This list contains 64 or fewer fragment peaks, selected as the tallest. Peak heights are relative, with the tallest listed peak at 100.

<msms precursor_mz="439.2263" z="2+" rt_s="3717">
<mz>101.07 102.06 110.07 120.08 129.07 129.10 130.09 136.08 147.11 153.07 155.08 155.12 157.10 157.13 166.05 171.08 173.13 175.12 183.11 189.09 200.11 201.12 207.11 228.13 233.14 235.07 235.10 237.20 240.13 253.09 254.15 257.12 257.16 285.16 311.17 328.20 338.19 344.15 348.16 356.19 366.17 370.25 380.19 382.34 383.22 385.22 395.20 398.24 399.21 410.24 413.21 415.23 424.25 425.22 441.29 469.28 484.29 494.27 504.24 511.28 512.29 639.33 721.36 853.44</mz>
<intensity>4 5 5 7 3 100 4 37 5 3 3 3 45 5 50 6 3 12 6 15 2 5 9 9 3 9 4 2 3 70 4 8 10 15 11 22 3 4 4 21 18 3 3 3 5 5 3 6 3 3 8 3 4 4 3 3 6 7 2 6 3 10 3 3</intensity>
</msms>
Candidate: GVAGAGVISM(+15.99)
ID confidence: almost certain
Molecular formula: C36H64N10O13S; Mass error: +0.6 ppm; Explained intensity: 68%; Bond coverage: 8 of 9; Protein match: ADP,ATP carrier protein 2 (PET9, P18239); Stretches of unproven order: G1-V2
Interpreted peaks:
int AG-CO	101.07
y1-CH4SO	102.06
int AG	129.07
a2	129.10
b2	157.10
y1	166.05
int IS-CO	173.13
int IS-H2O	183.11
y2-CH4SO	189.09
int AGA	200.11
int IS	201.12
b3	228.13
y2-H2O	235.07
y2	253.09
int AGAG	257.12
a4	257.16
b4	285.16
a5	328.20
b5-H2O	338.19
y3-H2O	348.16
b5	356.19
y3	366.17
b6-H2O	395.20
b6	413.21
b7-H2O	494.27

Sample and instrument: Sample source (organism): Saccharomyces cerevisiae. Sample details: material: mitochondria. Cleaved with trypsin. MS/MS acquired on Orbitrap Exploris 480.